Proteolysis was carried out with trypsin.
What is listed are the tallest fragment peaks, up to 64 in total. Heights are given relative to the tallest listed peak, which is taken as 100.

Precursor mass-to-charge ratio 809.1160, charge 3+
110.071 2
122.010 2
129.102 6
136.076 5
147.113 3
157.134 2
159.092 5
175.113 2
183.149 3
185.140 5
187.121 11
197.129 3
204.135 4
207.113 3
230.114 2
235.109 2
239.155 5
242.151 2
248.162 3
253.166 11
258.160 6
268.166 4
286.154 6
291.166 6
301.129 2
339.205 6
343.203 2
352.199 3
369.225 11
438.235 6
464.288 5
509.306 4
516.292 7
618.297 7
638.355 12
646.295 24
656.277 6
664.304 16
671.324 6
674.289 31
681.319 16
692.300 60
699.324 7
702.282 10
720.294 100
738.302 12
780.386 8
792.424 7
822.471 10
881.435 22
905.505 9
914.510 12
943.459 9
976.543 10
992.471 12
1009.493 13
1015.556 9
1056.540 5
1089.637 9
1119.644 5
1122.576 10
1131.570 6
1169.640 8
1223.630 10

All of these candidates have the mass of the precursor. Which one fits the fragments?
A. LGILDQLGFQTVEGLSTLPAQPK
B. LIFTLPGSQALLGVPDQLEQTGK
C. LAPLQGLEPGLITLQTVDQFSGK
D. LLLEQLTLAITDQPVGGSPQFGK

LAPLQGLEPGLITLQTVDQFSGK, listed as C.

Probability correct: 0.99
Peak labels: 129.10 [y1-H2O]; 147.11 [y1]; 157.13 [a2]; 204.14 [y2]; 268.17 [PGL internal]; 291.17 [y3]; 339.21 [PLQ internal]; 438.24 [y4]; 509.31 [PLQGL internal]; 681.32 [y6]; 780.39 [y7]; 822.47 [b8]; 881.44 [y8]; 976.54 [b10]; 992.47 [y9-NH3]; 1009.49 [y9]; 1089.64 [b11]; 1122.58 [y10]; 1223.63 [y11]